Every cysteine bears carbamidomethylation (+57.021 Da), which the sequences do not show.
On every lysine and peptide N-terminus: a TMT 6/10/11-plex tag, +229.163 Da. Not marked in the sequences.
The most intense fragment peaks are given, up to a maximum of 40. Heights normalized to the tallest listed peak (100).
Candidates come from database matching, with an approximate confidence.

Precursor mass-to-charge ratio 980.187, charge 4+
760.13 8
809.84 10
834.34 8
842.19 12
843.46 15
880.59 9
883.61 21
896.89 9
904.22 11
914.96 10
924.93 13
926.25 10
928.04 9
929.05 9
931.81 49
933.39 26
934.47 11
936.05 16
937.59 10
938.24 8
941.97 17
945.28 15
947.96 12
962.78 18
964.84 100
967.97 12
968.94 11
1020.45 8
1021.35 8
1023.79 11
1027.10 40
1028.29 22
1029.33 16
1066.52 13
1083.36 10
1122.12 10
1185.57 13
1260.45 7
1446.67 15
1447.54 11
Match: IALESVGQPEEQM(ox)ESGNCSGGDDDWTHLSS(ph)K
Reliability: 0.45
Lower-ranked matches: IALESVGQPEEQM(ox)ESGNCSGGDDDWTHLS(ph)SK [0.35]; IALESVGQPEEQM(ox)ESGNCS(ph)GGDDDWTHLSSK [0.05]
The doubt is over which residue is modified.
Fragment matches, assuming the first: 880.59 is y5, 1066.52 is y17²⁺, 964.84 is y23³⁺, 883.61 is y6-H3PO4, 931.81 is y23-H3PO4³⁺ or y22³⁺, 937.59 is b15²⁺ or y14²⁺

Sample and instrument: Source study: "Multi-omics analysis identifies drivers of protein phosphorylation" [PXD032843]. The specimen is from Mus musculus. Recorded for this sample: strain: Collaborative Cross strains (mixed in multiplex); material: liver; treatment: fasted 6 hours; extract: Fe-NTA phosphopeptide enrichment; multiplexed samples: male and female mice of 58 Collaborative Cross strains plus pooled reference. The proteins had been digested by trypsin. Ions fragmented via CID. Fragment masses are of low resolution, good to about 0.5 m/z.